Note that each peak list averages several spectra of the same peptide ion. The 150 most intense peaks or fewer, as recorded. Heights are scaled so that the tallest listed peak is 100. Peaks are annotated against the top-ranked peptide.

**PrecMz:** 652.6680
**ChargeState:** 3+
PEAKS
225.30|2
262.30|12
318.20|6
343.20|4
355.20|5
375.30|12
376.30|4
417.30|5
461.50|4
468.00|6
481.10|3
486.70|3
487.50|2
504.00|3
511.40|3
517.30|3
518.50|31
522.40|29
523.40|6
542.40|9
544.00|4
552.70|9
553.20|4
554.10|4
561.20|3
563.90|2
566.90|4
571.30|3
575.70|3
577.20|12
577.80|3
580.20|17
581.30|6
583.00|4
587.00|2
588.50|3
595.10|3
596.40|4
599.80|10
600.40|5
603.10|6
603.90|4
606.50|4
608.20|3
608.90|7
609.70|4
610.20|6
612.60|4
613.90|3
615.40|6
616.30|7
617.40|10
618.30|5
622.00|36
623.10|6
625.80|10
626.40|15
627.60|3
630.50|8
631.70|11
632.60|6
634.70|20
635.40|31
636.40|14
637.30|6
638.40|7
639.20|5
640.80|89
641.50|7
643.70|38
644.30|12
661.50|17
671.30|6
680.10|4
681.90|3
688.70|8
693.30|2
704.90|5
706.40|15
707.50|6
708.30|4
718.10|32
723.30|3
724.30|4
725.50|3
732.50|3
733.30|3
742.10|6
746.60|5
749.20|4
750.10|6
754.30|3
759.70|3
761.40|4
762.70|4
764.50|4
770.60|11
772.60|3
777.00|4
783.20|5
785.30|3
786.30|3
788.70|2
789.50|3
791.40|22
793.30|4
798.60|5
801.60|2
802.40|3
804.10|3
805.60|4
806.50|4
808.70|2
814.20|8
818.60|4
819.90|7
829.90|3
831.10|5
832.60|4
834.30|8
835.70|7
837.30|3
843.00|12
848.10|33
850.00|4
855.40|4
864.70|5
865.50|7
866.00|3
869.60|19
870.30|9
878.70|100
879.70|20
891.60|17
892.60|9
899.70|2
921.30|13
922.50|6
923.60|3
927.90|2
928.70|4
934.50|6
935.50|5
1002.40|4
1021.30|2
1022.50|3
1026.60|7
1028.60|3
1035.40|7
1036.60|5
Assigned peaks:
ion	m/z
y2	262.30
y3	375.30
y3 iso1	376.30
b4	417.30
y4	522.40
y4 iso1	523.40
b5	580.20
b5 iso1	581.30
b11^2	625.80
y5	635.40
y5 iso1	636.40
y11^2	640.80
b12^2	661.50
y6	706.40
y6 iso1	707.50
b13^2	718.10
y13^2	770.60
b14^2	791.40
b15^2	848.10
y15^2	869.60
b16^2	891.60
b8	934.50
Best candidate: M[Oxidation]AVVYPQESTQAIFLSR
P(correct): 0.99
Not ruled out: -
Mods: oxidation on M1
Molecular formula: C87H138N22O27S
Matched intensity: 33%
Bonds covered: 11 of 16
Protein match: mRNA 3'-end-processing protein rna14 (rna14, O14233)
Protein positions: 571-587

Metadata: organism=Schizosaccharomyces pombe. Fragmentation mode: CID. Fragment m/z values are accurate only to about 0.5.